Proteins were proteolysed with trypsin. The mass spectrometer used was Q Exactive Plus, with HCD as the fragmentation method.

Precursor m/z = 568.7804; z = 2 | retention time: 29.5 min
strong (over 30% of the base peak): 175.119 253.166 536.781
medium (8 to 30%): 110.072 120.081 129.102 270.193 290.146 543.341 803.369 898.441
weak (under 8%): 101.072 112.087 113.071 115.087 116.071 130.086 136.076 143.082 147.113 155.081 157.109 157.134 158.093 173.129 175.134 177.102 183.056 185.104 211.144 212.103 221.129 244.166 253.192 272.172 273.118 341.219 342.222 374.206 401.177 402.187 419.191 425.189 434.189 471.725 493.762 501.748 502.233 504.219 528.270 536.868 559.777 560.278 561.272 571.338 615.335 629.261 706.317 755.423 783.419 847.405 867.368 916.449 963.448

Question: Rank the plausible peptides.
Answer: LRPGFM[+15.9949]EDR (confidence 99%)

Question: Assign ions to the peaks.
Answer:
y_1	175.119
y_2	290.146
y_3	419.191
y_7	867.368
y_7(2+)	434.189
b_2	270.193
b_5	571.338
b_7	847.405
y_1-18	157.109
y_1-17	158.093
y_2-17	273.118
y_3-18	401.177
y_6-64	706.317
y_7-64	803.369
y_7-64(2+)	402.187
b_2-17	253.166
b_7-64	783.419
b_8-64	898.441
a_5	543.341
precursor-64(2+)	536.781
precursor-18(2+)	559.777
immonium R-17	112.087
immonium F	120.081
precursor-18(2+) isotope	560.278

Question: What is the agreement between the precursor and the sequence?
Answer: The computed m/z is 568.7795; the error is therefore +1.6 ppm.

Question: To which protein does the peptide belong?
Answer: DBIRD complex subunit ZNF326 (ZNF326, Q5BKZ1), residues 141 to 149.

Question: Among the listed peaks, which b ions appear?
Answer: b2, b5 and b7.